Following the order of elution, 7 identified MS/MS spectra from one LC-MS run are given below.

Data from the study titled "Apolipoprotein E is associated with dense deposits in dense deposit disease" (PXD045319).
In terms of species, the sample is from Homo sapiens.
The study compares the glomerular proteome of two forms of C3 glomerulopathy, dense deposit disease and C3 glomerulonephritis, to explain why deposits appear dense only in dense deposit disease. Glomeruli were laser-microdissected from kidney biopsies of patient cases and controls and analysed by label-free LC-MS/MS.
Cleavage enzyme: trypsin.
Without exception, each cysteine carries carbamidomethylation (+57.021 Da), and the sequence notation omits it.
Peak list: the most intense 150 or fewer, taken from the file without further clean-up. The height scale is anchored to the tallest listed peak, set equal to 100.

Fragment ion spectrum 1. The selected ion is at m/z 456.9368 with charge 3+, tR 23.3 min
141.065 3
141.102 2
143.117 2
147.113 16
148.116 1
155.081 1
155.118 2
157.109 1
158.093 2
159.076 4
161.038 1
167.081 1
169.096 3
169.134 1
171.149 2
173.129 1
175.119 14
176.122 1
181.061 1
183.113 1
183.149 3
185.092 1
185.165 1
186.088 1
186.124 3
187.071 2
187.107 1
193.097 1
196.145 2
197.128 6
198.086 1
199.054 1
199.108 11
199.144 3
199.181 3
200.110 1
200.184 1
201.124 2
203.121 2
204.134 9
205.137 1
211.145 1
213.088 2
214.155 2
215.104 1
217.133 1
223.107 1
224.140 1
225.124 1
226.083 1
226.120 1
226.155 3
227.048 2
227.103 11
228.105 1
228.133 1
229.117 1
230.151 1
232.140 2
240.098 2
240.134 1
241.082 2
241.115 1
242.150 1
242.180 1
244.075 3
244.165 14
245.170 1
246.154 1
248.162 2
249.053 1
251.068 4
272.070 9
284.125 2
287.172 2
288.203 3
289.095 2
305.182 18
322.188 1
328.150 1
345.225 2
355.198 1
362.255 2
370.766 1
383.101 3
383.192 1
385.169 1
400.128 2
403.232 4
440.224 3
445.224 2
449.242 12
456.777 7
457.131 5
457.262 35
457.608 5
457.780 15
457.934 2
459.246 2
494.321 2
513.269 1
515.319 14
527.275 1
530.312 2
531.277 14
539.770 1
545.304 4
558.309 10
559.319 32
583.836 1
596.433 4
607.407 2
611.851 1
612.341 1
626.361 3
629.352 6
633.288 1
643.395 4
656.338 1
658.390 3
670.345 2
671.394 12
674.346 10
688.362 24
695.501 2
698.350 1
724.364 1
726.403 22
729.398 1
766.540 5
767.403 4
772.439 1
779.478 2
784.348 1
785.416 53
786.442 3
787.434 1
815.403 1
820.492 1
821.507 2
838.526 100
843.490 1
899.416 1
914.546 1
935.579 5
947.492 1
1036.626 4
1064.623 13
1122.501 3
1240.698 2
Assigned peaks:
- 147.113: y1+
- 148.116: y1+ isotope
- 157.109: b2++
- 186.124: y2-H2O+
- 187.107: y2-NH3+
- 204.134: y2+
- 205.137: y2+ isotope
- 287.172: y3-H2O+
- 305.182: y3+
- 328.150: int. PET
- 362.255: b6++
- 385.169: int. PETG
- 494.321: b4-NH3+
- 513.269: y5-H2O+
- 531.277: y5+
- 607.407: b5-NH3+
- 611.851: b11++
- 821.507: b7-NH3+
- 838.526: b7+
- 935.579: b8+
- 1036.626: a9+
- 1064.623: b9+
Assignment: RRVVIVDPETGK
Match confidence: confident
Competing matches: -
Modifications: none
Molecular formula: C59H105N19O18
Precursor error: +0.1 ppm
Order not fixed by the main ion series: V3-V6

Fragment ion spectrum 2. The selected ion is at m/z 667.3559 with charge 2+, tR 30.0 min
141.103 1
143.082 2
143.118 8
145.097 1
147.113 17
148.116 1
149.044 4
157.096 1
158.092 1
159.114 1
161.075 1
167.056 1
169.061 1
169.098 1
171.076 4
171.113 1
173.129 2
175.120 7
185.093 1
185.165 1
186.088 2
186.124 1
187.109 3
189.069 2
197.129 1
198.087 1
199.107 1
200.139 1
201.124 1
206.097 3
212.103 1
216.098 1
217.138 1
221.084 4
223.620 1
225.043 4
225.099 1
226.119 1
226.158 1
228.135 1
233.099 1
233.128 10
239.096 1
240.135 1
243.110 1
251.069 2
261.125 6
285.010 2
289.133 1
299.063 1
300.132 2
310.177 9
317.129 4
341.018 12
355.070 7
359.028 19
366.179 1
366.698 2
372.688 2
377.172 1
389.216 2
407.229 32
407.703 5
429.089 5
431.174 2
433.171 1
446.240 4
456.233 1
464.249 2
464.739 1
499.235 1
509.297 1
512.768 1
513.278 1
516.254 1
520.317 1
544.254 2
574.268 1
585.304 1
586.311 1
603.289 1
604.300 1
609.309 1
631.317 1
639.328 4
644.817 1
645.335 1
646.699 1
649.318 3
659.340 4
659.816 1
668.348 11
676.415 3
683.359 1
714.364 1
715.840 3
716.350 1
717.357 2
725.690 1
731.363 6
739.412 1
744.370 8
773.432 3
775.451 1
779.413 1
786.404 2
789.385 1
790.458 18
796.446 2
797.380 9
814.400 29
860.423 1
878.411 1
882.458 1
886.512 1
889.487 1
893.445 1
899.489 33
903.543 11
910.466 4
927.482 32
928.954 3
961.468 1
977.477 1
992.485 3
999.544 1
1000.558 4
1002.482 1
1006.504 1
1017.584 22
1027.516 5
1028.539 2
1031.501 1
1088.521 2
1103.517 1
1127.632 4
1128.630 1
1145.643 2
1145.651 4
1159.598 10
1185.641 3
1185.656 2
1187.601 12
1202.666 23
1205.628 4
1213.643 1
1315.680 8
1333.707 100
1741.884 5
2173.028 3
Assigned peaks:
- 147.113: y1+
- 148.116: y1+ isotope
- 158.092: int. GQ-CO
- 161.075: a2+
- 186.088: int. GQ
- 189.069: b2+
- 200.139: int. NL-CO
- 228.135: int. NL
- 233.128: int. PY-CO
- 243.110: int. QN
- 261.125: int. PY
- 289.133: a3+
- 300.132: int. GQN
- 310.177: y2+
- 317.129: b3+
- 389.216: y3-H2O+
- 407.229: y3+
- 407.703: b7++
- 431.174: b4+
- 464.249: b8++
- 509.297: y8++
- 512.768: b9++
- 520.317: y4+
- 544.254: b5+
- 585.304: b10-H2O++
- 676.415: y5+
- 773.432: y6-NH3+
- 786.404: a7+
- 790.458: y6+
- 797.380: b7-NH3+
- 814.400: b7+
- 886.512: y7-NH3+
- 899.489: a8+
- 903.543: y7+
- 910.466: b8-NH3+
- 927.482: b8+
- 1000.558: y8-NH3+
- 1017.584: y8+
- 1145.643: y9+
- 1185.641: y10-NH3+
- 1187.601: b10+
- 1202.666: y10+
- 1333.707: parent+
Assignment: MGQNLNRIPYK
Match confidence: confident
Competing matches: -
Modifications: none
Molecular formula: C58H96N18O16S
Precursor error: +0.0 ppm
Order not fixed by the main ion series: none

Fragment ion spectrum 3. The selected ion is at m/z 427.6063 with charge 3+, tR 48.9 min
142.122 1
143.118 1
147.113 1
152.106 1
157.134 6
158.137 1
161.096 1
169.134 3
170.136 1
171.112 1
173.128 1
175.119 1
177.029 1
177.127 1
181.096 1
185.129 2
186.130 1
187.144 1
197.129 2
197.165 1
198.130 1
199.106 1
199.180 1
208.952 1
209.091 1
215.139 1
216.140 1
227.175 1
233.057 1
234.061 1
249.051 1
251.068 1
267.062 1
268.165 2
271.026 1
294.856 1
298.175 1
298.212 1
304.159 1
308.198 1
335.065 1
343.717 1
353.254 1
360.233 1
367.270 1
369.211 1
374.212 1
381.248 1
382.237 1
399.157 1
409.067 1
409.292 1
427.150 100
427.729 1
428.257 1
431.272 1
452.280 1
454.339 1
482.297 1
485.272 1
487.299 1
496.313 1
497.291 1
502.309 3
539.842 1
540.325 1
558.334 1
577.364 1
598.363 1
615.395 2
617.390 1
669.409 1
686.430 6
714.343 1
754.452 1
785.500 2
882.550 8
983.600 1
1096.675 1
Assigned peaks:
- 143.118: int. VA-CO
- 147.113: y1+
- 157.134: a2+
- 158.137: a2+ isotope
- 169.134: int. PV-CO
- 170.136: int. PV-CO isotope
- 171.112: int. VA
- 181.096: int. TP-H2O
- 185.129: b2+
- 186.130: b2+ isotope
- 187.144: int. LT-CO
- 197.129: int. PV
- 198.130: int. PV isotope
- 199.106: int. TP
- 199.180: int. LL-CO
- 215.139: int. LT
- 216.140: int. LT isotope
- 227.175: int. LL
- 268.165: int. PVA
- 298.175: int. TPV
- 298.212: b3+
- 308.198: y6++
- 343.717: y7++
- 360.233: y3+
- 369.211: int. TPVA
- 381.248: b4-H2O+
- 431.272: y4+
- 496.313: b5+
- 502.309: y5+
- 539.842: y11-H2O++
- 540.325: y11-NH3++
- 577.364: b6-H2O+
- 598.363: y6-NH3+
- 615.395: y6+
- 669.409: y7-NH3+
- 686.430: y7+
- 785.500: y8+
- 882.550: y9+
- 983.600: y10+
- 1096.675: y11+
Assignment: ALLTPVAIAAGRK
Match confidence: confident
Competing matches: -
Modifications: none
Molecular formula: C58H105N17O15
Precursor error: -0.4 ppm
Order not fixed by the main ion series: A1-L2, G11-R12

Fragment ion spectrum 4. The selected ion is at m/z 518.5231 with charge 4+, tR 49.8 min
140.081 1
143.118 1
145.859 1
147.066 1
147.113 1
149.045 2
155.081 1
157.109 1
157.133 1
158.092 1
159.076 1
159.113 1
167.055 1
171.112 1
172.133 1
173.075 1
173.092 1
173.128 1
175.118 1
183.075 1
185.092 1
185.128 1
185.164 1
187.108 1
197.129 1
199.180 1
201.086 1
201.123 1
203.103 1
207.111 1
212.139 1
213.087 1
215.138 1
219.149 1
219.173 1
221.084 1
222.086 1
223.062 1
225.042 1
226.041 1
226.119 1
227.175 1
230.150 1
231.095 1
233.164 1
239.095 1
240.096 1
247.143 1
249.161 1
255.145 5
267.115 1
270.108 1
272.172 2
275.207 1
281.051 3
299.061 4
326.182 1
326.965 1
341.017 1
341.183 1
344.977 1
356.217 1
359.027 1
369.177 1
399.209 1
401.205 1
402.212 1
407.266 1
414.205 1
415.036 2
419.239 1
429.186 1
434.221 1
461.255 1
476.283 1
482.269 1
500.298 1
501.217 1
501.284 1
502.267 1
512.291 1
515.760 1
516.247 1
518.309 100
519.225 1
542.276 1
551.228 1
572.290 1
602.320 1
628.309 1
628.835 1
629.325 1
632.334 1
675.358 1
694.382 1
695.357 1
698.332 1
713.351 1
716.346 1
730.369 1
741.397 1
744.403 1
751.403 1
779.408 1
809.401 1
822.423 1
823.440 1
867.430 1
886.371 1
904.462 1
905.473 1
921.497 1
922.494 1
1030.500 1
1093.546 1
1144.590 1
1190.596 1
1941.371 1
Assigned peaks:
- 147.113: y1+
- 173.128: a2+
- 187.108: y3-NH3++
- 201.123: b2+
- 275.207: y2+
- 369.177: b4-H2O+
- 434.221: y7++
- 482.269: b5-H2O+
- 515.760: y8++
- 572.290: y9++
- 602.320: y5+
- 628.835: y10++
- 698.332: b7-H2O+
- 713.351: y6-NH3+
- 716.346: b7+
- 730.369: y6+
- 867.430: y7+
- 1030.500: y8+
Assignment: VTEGLTDVILYHQPDDKK
Match confidence: probable
Competing matches: -
Modifications: none
Molecular formula: C92H147N23O31
Precursor error: -0.0 ppm
Order not fixed by the main ion series: V1-T2, E3-D7, P14-D16

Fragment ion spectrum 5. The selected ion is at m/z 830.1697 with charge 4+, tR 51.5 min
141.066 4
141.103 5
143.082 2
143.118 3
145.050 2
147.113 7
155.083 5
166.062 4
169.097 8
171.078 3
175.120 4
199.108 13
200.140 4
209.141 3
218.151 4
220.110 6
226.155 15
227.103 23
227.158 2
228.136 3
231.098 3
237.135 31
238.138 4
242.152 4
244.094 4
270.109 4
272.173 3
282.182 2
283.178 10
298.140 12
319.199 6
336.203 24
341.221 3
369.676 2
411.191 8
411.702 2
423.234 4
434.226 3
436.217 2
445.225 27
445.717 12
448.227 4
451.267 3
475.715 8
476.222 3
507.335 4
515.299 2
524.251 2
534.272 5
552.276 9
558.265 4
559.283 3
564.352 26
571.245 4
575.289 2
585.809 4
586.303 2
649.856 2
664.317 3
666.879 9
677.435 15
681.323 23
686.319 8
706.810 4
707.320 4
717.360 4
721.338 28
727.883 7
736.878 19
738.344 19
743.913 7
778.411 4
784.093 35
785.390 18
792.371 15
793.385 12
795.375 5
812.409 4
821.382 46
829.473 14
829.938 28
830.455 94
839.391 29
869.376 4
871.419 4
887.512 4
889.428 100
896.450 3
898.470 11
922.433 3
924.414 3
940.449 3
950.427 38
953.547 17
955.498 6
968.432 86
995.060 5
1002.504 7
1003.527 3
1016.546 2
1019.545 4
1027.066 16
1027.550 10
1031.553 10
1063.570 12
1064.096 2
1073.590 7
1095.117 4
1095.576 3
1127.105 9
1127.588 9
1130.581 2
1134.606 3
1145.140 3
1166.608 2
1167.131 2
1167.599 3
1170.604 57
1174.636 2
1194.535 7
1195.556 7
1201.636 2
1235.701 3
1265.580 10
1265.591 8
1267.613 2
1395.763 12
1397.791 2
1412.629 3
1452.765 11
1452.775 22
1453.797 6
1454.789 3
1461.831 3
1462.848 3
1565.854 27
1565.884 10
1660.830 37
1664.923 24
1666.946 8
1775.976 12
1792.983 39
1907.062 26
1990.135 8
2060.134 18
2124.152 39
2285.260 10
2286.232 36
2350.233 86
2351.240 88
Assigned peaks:
- 141.103: int. PA-CO
- 147.113: y1+
- 155.083: int. GP
- 169.097: int. PA
- 199.108: int. EP-CO
- 200.140: y2-H2O+
- 209.141: a2+
- 218.151: y2+
- 226.155: int. PK
- 227.103: int. EP
- 227.158: int. PK isotope
- 228.136: int. QV
- 231.098: int. TE
- 237.135: b2+
- 238.138: b2+ isotope
- 242.152: int. LQ
- 282.182: int. PAL
- 283.178: int. GPK
- 298.140: int. PEA
- 319.199: y3+
- 336.203: b3+
- 341.221: int. LQV
- 369.676: b7++
- 411.191: b8-H2O++
- 423.234: b4+
- 434.226: y4+
- 436.217: y9-H2O++
- 445.225: y9++
- 475.715: b9-H2O++
- 524.251: b10-H2O++
- 534.272: b5-H2O+
- 552.276: b5+
- 585.809: y12++
- 649.856: y13++
- 664.317: y6+
- 681.323: b6+
- 686.319: int. PEAM[Oxidation]LQ
- 706.810: b13++
- 721.338: y7+
- 738.344: b7+
- 784.093: y23+++
- 792.371: y8+
- 821.382: b8-H2O+
- 839.391: b8+
- 871.419: y9-H2O+
- 889.428: y9+
- 950.427: b9-H2O+
- 953.547: y19++
- 968.432: b9+
- 995.060: y20-CH4SO++
- 1002.504: y10+
- 1027.066: y20++
- 1127.105: y22++
- 1166.608: y23-H2O++
- 1167.131: y23-NH3++
- 1170.604: y12+
- 1194.535: b11+
- 1265.580: b12+
- 1395.763: y14+
- 1412.629: b13+
- 1452.765: y15+
- 1565.854: y16+
- 1664.923: y17+
- 1775.976: y18-NH3+
- 1792.983: y18+
- 2060.134: y21-CH4SO+
- 2124.152: y21+
- 2286.232: y23-CH4SO+
- 2350.233: y23+
- 2351.240: y23+ isotope
Assignment: VHVSEEGTEPEAM[Oxidation]LQVLGPKPALPAGTEDTAK
Match confidence: confident
Competing matches: -
Modifications: oxidation on M13
Molecular formula: C143H233N37O51S
Precursor error: +0.0 ppm
Order not fixed by the main ion series: V1-H2, P21-A22, T27-E28

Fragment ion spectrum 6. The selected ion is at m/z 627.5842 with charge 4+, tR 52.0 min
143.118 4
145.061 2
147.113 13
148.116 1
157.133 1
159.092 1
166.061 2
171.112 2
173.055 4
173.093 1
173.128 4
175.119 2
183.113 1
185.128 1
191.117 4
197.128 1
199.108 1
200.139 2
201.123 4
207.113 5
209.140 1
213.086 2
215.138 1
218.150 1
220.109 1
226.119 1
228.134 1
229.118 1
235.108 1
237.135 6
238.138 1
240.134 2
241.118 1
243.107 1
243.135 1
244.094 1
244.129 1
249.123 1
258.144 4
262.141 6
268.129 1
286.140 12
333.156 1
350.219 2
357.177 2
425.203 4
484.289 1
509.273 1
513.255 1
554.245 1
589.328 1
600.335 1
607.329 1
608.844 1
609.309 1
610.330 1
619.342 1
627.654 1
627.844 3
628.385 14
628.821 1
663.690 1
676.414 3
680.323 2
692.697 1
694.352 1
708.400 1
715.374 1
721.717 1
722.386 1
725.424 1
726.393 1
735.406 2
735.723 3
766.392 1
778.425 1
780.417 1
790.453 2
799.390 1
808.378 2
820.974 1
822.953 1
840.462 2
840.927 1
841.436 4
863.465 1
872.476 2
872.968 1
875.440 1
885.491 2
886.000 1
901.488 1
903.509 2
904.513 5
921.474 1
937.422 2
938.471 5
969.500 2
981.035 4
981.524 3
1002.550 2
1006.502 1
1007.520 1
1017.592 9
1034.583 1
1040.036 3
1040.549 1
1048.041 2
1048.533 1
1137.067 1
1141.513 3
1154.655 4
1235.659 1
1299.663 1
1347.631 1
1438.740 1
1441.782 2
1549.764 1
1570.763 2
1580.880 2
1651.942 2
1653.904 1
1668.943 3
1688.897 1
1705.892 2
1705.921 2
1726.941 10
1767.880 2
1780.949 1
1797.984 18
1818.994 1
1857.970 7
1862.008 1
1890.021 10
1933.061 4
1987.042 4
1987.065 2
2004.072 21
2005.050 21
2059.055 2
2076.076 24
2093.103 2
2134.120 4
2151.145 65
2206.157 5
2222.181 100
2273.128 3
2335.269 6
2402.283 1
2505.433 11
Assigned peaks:
- 143.118: int. GL-CO
- 145.061: a2+
- 147.113: y1+
- 148.116: y1+ isotope
- 157.133: int. LA-CO
- 171.112: int. GL
- 173.055: b2+
- 185.128: int. LA
- 215.138: int. EL-CO
- 243.135: int. EL
- 244.129: y2-H2O+
- 258.144: a3+
- 262.141: y2+
- 268.129: b3-H2O+
- 286.140: b3+
- 333.156: int. AFN
- 357.177: b4+
- 425.203: y3+
- 554.245: y4+
- 780.417: y6+
- 901.488: y14-NH3++
- 1002.550: y16++
- 1006.502: y8+
- 1299.663: y10+
- 1438.740: y11-NH3+
- 1688.897: y13-NH3+
- 1705.921: y13+
- 1818.994: y14+
- 1890.021: y15+
- 1987.042: y16-NH3+
- 2004.072: y16+
- 2134.120: y17-NH3+
- 2151.145: y17+
- 2222.181: y18+
- 2335.269: y19+
Assignment: DGLAFNALIHRHRPELIEYDK
Match confidence: confident
Competing matches: -
Modifications: none
Molecular formula: C113H175N33O32
Precursor error: -0.2 ppm
Order not fixed by the main ion series: D1-G2, I9-R11, H12-R13, P14-E15

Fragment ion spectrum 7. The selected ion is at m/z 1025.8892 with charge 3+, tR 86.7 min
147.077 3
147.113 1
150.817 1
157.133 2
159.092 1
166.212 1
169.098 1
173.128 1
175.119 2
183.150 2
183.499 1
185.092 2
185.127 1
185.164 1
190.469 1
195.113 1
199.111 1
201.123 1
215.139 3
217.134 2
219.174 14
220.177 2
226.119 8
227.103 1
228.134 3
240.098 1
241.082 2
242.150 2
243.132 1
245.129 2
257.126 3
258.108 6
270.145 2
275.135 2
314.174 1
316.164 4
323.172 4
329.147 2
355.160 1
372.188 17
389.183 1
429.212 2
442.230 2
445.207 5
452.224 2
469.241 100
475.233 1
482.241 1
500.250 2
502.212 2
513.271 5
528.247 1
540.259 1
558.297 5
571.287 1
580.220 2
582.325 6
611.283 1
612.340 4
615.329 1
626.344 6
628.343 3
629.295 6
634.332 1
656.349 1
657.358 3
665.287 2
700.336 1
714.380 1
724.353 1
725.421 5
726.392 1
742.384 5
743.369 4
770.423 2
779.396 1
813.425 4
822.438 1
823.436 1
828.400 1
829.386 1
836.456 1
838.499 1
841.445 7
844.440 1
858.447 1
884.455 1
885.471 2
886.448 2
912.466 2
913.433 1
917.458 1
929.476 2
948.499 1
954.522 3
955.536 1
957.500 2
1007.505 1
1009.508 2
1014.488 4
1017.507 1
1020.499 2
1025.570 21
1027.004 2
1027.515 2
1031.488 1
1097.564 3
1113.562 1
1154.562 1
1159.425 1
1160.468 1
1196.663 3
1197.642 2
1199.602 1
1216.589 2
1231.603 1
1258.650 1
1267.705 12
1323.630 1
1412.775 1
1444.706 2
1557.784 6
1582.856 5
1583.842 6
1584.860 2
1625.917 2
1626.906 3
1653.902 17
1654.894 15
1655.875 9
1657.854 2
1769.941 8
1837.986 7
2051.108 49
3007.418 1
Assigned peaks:
- 147.077: y1+
- 157.133: a2+
- 169.098: int. AP
- 173.128: int. LS-CO
- 185.092: int. PS
- 185.127: b2+
- 195.113: int. PP
- 201.123: int. LS
- 215.139: int. EL-CO
- 217.134: int. PF-CO
- 226.119: int. PQ
- 242.150: int. LQ
- 243.132: int. EL
- 245.129: int. PF
- 257.126: y2-H2O+
- 258.108: y2-NH3+
- 275.135: y2+
- 314.174: int. EAL
- 316.164: int. APF
- 323.172: int. PPQ
- 329.147: int. QEA
- 355.160: y3-NH3+
- 372.188: y3+
- 429.212: int. PSPF
- 442.230: b4+
- 445.207: int. PFAE
- 469.241: y4+
- 500.250: int. PSPFA
- 513.271: b5+
- 558.297: int. PFAEL
- 571.287: int. PFAAPS
- 582.325: y5+
- 626.344: b6+
- 629.295: int. PSPFAE
- 657.358: int. PFAELV
- 725.421: b7+
- 838.499: b8+
- 1196.663: b11+
- 1267.705: b12+
- 1582.856: b15+
- 1653.902: b16+
- 1654.894: b16+ isotope
- 1837.986: b18+
Assignment: ALQEALVLSDRAPFAAPSPFAELVLPPQQ
Match confidence: confident
Competing matches: -
Modifications: none
Molecular formula: C142H223N35O41
Precursor error: +0.6 ppm
Order not fixed by the main ion series: A1-L2, Q3-E4, S9-R11, P13-A15, P17-S18, P19-V24